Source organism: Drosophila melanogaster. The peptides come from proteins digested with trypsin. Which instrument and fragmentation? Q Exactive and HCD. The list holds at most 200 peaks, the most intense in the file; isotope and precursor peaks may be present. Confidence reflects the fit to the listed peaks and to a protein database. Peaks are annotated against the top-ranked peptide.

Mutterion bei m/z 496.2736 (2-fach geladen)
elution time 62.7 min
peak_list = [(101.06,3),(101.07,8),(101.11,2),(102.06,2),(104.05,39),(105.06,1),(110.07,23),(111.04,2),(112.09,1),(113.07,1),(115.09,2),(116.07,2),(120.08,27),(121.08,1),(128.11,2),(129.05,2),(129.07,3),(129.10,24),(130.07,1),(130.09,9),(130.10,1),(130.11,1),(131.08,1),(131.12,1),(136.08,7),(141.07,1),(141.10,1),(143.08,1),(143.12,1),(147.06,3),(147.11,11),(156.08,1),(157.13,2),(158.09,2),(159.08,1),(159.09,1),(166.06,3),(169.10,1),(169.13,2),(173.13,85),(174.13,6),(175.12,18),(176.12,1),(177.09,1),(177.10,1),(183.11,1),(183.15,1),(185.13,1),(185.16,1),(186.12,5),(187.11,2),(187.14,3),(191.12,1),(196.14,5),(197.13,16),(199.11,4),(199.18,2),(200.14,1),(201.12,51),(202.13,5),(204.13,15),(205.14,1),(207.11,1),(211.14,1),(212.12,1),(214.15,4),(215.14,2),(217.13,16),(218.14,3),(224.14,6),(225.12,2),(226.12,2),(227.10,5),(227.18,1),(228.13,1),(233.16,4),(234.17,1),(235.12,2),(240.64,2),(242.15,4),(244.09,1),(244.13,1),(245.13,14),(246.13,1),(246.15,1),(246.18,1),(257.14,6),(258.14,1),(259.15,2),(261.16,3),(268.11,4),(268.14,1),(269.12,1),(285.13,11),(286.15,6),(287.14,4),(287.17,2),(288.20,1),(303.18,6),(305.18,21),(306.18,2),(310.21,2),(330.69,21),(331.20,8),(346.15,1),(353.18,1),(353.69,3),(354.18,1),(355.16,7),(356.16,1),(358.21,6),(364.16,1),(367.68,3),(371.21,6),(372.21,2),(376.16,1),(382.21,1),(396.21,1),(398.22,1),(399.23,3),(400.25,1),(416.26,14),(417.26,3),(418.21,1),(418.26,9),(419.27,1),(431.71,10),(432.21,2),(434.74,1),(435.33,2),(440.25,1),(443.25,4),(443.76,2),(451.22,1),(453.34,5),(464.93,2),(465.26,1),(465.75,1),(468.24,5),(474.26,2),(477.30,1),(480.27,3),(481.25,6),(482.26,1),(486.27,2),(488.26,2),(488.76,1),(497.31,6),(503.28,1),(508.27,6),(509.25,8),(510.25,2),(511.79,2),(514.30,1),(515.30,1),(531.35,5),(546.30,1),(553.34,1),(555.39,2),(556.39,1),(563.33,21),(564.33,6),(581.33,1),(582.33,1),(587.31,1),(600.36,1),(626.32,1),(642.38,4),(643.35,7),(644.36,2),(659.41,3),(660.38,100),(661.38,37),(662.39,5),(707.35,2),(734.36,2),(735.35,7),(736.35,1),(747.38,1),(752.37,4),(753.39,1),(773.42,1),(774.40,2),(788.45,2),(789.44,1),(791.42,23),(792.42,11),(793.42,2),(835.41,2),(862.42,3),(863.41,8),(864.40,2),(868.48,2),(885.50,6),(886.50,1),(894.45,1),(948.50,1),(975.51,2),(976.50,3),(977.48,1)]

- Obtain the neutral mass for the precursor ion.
  Taking the proton mass 1.00728 off the m/z and then multiplying by 2 gives 990.533 Da.

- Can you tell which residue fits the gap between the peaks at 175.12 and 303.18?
  The separation is 128.06, consistent with glutamine (Q) at residue mass 128.06.

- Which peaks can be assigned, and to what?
  imm(Q) (101.07), imm(M) (104.05), imm(M) isotope (105.06), imm(R-NH3) (112.09), imm(F) (120.08), imm(F) isotope (121.08), y1-NH3 (158.09), a2 (173.13), a2 isotope (174.13), y1 (175.12), y1 isotope (176.12), b2-H2O (183.11), b2 (201.12), b2 isotope (202.13), LQ-CO internal (214.15), PF-CO internal (217.13), PF-CO internal isotope (218.14), FL-CO internal (233.16), FL-CO internal isotope (234.17), LQ internal (242.15), PF internal (245.13), PF internal isotope (246.13), FL internal (261.16), y2-NH3 (286.15), y2 (303.18), y5 2+ (330.69), y5 2+ isotope (331.20), PFL internal (358.21), MPF internal (376.16), y6 2+ (396.21), y3-NH3 (399.23), y3 (416.26), y3 isotope (417.26), PFLQ internal (486.27), y4-NH3 (546.30), y4 (563.33), y4 isotope (564.33), y5-NH3 (643.35), y5-NH3 isotope (644.36), y5 (660.38), y5 isotope (661.38), y5 2nd isotope (662.39), y6-NH3 (774.40), y6 (791.42), y6 isotope (792.42), y6 2nd isotope (793.42)

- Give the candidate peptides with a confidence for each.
  - SLMPFLQR	99%

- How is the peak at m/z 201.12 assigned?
  The peak at m/z 201.12 is assigned to b2, which represents the first 2 residues (SL), charge 1+.

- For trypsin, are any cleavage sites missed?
  No site was missed.

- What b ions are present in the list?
  b2.